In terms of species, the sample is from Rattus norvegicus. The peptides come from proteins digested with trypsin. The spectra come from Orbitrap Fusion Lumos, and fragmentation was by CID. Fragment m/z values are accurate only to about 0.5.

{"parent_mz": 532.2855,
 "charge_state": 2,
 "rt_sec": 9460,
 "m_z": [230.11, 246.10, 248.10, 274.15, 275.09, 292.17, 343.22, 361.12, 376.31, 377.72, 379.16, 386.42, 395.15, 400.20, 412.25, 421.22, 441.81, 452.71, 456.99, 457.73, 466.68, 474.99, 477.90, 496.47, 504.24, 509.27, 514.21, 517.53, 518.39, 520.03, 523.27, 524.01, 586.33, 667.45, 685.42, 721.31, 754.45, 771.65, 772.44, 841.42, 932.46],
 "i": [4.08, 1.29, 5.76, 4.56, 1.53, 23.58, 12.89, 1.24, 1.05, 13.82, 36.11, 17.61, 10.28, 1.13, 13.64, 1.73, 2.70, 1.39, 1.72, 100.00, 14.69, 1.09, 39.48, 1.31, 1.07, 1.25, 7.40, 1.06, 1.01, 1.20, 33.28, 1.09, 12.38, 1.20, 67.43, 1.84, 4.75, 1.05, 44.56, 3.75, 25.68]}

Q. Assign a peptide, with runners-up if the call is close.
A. {"(tmt)-LGGEVSC(cam)L": "99%"}

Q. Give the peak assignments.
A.
y2-H2O 274.15
y2 292.17
b1 343.22
y3 379.16
precursor-H2O^2+ 523.27
b4 586.33
b5 685.42
b6-H2O 754.45
b6 772.44
b7 932.46